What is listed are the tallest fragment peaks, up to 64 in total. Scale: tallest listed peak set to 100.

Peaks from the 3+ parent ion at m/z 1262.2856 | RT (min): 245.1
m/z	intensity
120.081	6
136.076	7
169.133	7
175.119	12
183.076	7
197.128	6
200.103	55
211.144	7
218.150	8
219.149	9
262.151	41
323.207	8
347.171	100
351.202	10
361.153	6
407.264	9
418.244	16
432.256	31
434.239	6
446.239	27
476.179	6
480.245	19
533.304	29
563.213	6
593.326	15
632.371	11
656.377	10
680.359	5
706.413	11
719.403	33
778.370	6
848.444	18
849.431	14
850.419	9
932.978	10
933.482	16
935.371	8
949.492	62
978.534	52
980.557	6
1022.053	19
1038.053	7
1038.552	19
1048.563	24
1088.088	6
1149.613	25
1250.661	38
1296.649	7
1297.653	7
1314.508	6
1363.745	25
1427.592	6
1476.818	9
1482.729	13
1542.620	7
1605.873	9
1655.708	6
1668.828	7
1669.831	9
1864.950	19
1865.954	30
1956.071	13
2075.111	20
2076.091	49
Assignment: NVM(ox)DSSN(deam)GLSEYLDLSSPGPVEILTTVTESVTGISR, 0.95
Elemental formula: C160H262N40O63S
Precursor mass error: +2.7 ppm
Share of listed intensity explained: 51%
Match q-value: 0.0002
Protein match: CD109 antigen (CD109, Q6YHK3)
Species: Homo sapiens
Residues the ladder does not order: N1-M3, S6-L9, S10-Y12, P18-V21, G33-I34
Assignments:
120.081	6	?
136.076	7	imm. Y
169.133	7	internal-PV-CO
175.119	12	y1
183.076	7	?
197.128	6	internal-PV
200.103	55	?
211.144	7	?
218.150	8	?
219.149	9	?
262.151	41	y2
323.207	8	?
347.171	100	?
351.202	10	y7-H2O++
361.153	6	b3
407.264	9	?
418.244	16	?
432.256	31	y4
434.239	6	?
446.239	27	?
476.179	6	b4
480.245	19	internal-PGPVE
533.304	29	y5
563.213	6	b5
593.326	15	internal-PGPVEI
632.371	11	y6
656.377	10	?
680.359	5	?
706.413	11	?
719.403	33	y7
778.370	6	?
848.444	18	y8
849.431	14	?
850.419	9	?
932.978	10	?
933.482	16	?
935.371	8	b9
949.492	62	y9
978.534	52	y19++
980.557	6	?
1022.053	19	y20++
1038.053	7	?
1038.552	19	?
1048.563	24	y10
1088.088	6	?
1149.613	25	y11
1250.661	38	y12
1296.649	7	?
1297.653	7	?
1314.508	6	b12
1363.745	25	y13
1427.592	6	b13
1476.818	9	y14
1482.729	13	?
1542.620	7	b14
1605.873	9	y15
1655.708	6	b15
1668.828	7	?
1669.831	9	?
1864.950	19	?
1865.954	30	?
1956.071	13	y19
2075.111	20	?
2076.091	49	?

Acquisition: Derived from Homo sapiens. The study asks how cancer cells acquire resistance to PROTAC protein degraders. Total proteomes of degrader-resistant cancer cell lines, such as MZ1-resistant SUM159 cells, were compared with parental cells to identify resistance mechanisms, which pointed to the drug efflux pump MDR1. Sample details: strain: SUM159; material: cancer cells; resistance: MZ1-resistant; extract: total proteome. The protease here was trypsin. Frag. method: HCD.